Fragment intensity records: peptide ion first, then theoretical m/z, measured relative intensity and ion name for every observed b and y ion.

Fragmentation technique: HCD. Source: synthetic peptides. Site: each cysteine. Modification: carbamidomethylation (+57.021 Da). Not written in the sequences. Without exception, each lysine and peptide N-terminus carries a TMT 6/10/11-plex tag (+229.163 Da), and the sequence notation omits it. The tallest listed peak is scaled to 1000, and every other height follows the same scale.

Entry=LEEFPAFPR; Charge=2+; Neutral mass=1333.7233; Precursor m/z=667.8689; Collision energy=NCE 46
| M/Z | Abund | label |
| ----- | ----- | ----- |
| 175.119 | 590 | y1 |
| 272.172 | 350 | y2 |
| 343.254 | 510 | b1 |
| 419.240 | 90 | y3 |
| 472.297 | 490 | b2 |
| 587.330 | 200 | y5 |
| 601.339 | 1000 | b3 |
| 734.398 | 220 | y6 |
| 748.408 | 600 | b4 |
| 845.461 | 170 | b5 |
| 863.441 | 100 | y7 |
| 916.498 | 130 | b6 |
| 992.484 | 90 | y8 |

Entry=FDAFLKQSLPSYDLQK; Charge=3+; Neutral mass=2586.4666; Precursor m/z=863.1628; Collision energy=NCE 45
| M/Z | Abund | label |
| ----- | ----- | ----- |
| 376.276 | 490 | y1 |
| 377.239 | 180 | b1 |
| 492.266 | 1000 | b2 |
| 504.334 | 270 | y2 |
| 540.300 | 10 | y7++ |
| 563.303 | 500 | b3 |
| 590.860 | 240 | b6++ |
| 617.418 | 360 | y3 |
| 654.889 | 200 | b7++ |
| 698.405 | 200 | b8++ |
| 710.371 | 620 | b4 |
| 732.445 | 140 | y4 |
| 754.948 | 30 | b9++ |
| 803.474 | 20 | b10++ |
| 823.455 | 300 | b5 |
| 895.509 | 70 | y5 |
| 982.541 | 80 | y6 |
| 986.035 | 20 | b13++ |
| 1079.593 | 290 | y7 |
| 1106.606 | 20 | b15++ |
| 1180.713 | 50 | b6 |
| 1192.677 | 40 | y8 |
| 1279.710 | 30 | y9 |
| 1308.772 | 50 | b7 |
| 1395.804 | 30 | b8 |

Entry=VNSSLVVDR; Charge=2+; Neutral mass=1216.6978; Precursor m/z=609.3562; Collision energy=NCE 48
| M/Z | Abund | label |
| ----- | ----- | ----- |
| 175.119 | 1000 | y1 |
| 290.146 | 60 | y2 |
| 329.239 | 180 | b1 |
| 389.214 | 40 | y3 |
| 443.282 | 100 | b2 |
| 488.283 | 30 | y4 |
| 530.314 | 110 | b3 |
| 601.367 | 20 | y5 |
| 617.346 | 270 | b4 |
| 688.399 | 20 | y6 |
| 730.430 | 130 | b5 |
| 775.431 | 20 | y7 |
| 829.498 | 30 | b6 |
| 889.474 | 20 | y8 |

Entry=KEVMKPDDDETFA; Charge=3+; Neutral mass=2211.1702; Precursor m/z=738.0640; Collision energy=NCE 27
| M/Z | Abund | label |
| ----- | ----- | ----- |
| 237.123 | 805 | y2 |
| 294.218 | 83 | b1++ |
| 338.171 | 83 | y3 |
| 358.739 | 278 | b2++ |
| 408.273 | 278 | b3++ |
| 473.793 | 139 | b4++ |
| 652.422 | 861 | b5++ |
| 758.462 | 389 | b7++ |
| 815.976 | 167 | b8++ |
| 873.489 | 472 | b9++ |
| 909.347 | 194 | y8 |
| 938.010 | 778 | b10++ |
| 988.534 | 1000 | b11++ |

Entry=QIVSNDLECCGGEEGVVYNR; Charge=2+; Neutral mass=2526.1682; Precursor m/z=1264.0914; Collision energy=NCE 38
| M/Z | Abund | label |
| ----- | ----- | ----- |
| 175.119 | 230 | y1 |
| 289.162 | 30 | y2 |
| 358.229 | 1000 | b1 |
| 452.225 | 160 | y3 |
| 471.313 | 710 | b2 |
| 551.294 | 120 | y4 |
| 570.381 | 480 | b3 |
| 657.413 | 110 | b4 |
| 707.383 | 260 | y6 |
| 771.456 | 80 | b5 |
| 836.426 | 140 | y7 |
| 886.483 | 390 | b6 |
| 999.567 | 80 | b7 |
| 1022.490 | 50 | y9 |
| 1079.512 | 90 | y10 |
| 1128.610 | 110 | b8 |
| 1288.641 | 50 | b9 |
| 1399.573 | 100 | y12 |
| 1641.700 | 80 | y14 |

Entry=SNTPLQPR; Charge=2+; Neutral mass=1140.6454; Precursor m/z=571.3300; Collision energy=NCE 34
| M/Z | Abund | label |
| ----- | ----- | ----- |
| 175.119 | 241 | y1 |
| 272.172 | 542 | y2 |
| 317.202 | 301 | b1 |
| 400.230 | 72 | y3 |
| 413.233 | 24 | y7++ |
| 431.245 | 277 | b2 |
| 532.293 | 1000 | b3 |
| 610.367 | 470 | y5 |
| 711.415 | 193 | y6 |
| 742.430 | 650 | b5 |
| 825.458 | 241 | y7 |
| 870.488 | 855 | b6 |